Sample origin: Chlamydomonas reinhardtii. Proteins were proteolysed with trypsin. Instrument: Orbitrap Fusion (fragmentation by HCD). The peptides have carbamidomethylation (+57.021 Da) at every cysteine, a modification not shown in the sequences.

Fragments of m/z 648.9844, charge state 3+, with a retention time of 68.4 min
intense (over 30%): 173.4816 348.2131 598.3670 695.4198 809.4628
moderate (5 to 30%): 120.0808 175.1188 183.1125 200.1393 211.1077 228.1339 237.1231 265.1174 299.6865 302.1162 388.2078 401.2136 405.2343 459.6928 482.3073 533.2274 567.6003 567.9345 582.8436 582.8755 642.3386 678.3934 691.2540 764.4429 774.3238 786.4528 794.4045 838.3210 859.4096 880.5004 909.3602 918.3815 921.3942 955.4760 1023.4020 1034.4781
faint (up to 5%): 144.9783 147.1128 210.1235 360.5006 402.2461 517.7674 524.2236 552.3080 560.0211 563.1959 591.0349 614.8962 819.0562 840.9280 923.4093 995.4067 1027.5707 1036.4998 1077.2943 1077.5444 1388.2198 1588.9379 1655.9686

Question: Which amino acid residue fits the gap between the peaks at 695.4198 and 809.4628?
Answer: The gap comes to 114.0430. The residue that fits is asparagine (N), residue mass 114.0429.

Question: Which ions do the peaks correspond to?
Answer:
695.4198 y6
348.2131 y6++
809.4628 y7
598.3670 y5
200.1393 a2
120.0808 F immonium
228.1339 b2
918.3815 b8
691.2540 int PGM(ox)TCQ
880.5004 y8
299.6865 y5++
859.4096 y15++
678.3934 y6-NH3
211.1077 b2-NH3
175.1188 y1
302.1162 int PGM(ox)
405.2343 y7++
563.1959 int PGM(ox)TC
1027.5707 y9
402.2461 y3
210.1235 b2-H2O

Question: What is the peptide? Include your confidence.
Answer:
  QVPGM(ox)TCQFANPPVQVR (confidence 0.99)

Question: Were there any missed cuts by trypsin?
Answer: It has none.

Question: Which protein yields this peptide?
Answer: threonine synthase (CHLRE_10g451900v5, A8HZZ1), residues 466 to 482.